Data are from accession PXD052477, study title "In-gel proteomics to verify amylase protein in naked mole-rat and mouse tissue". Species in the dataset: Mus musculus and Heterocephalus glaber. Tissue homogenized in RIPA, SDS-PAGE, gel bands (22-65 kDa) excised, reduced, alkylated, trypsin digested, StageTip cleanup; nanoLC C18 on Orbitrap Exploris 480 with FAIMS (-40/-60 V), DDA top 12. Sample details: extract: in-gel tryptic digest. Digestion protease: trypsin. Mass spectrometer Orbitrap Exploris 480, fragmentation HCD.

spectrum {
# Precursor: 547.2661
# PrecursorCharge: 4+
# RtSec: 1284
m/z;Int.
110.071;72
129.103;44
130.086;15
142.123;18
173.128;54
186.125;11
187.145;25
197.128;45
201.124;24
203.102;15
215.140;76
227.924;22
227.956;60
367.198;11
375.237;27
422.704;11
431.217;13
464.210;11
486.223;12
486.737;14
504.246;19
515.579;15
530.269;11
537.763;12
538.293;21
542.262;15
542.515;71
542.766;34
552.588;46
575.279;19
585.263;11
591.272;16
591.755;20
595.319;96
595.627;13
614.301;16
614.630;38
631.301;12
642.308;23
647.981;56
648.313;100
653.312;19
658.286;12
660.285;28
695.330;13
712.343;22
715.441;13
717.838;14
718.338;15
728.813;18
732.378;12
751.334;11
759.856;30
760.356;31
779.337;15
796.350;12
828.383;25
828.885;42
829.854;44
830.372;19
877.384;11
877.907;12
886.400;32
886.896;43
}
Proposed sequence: LTTVLTTHHHW(+31.99)DHAGGNEK
Estimated confidence: high
PTMs: dioxidation on W11
Elemental formula: C94H140N30O31
Share of listed intensity explained: 34%
Bond coverage: 10 of 18
Explained peaks: 504.25 y5+, 575.28 y6+, 712.34 y7+, 591.76 y10++, 660.29 y11++, 728.81 y12++, 779.34 y13++, 829.85 y14++, 886.40 y15++, 591.27 y15+++, 215.14 b2+, 129.10 y1-H2O+, 130.09 y1-NH3+, 877.38 y15-H2O++, 197.13 b2-H2O+, 187.15 a2+, 542.77 parent-H2O++++, 110.07 immonium H, 886.90 y15++ iso1